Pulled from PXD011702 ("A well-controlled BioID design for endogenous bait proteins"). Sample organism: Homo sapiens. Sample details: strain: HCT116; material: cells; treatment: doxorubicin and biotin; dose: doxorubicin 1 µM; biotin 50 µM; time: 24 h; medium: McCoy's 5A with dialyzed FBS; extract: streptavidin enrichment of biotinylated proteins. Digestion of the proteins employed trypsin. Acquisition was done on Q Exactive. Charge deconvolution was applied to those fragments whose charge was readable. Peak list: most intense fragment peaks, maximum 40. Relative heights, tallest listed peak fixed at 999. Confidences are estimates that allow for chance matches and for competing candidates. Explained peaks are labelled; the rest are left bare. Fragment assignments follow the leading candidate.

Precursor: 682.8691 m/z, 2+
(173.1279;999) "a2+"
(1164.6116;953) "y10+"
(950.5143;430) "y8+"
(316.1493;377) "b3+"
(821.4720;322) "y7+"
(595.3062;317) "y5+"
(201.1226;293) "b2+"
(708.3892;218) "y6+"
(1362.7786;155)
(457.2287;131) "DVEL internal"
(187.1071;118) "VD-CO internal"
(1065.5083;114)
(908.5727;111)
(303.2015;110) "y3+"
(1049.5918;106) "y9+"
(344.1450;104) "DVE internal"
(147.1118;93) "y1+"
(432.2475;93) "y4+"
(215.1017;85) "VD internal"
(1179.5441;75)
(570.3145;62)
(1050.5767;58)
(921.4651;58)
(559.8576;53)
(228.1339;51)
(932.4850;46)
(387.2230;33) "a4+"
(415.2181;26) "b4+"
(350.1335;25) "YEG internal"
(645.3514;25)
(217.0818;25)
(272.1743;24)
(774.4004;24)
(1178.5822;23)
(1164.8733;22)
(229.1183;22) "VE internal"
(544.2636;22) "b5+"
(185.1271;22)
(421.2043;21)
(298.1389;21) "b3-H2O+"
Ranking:
- TVDVELIYEGVK (prob. 99%)
Elemental formula: C62H101N13O21
Calculated mass: 1363.7235 Da
Mass error: +0.1 ppm
Explained intensity: 83%
Bonds covered: 9 of 11
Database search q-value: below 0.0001
Specificity: one end was not made by the enzyme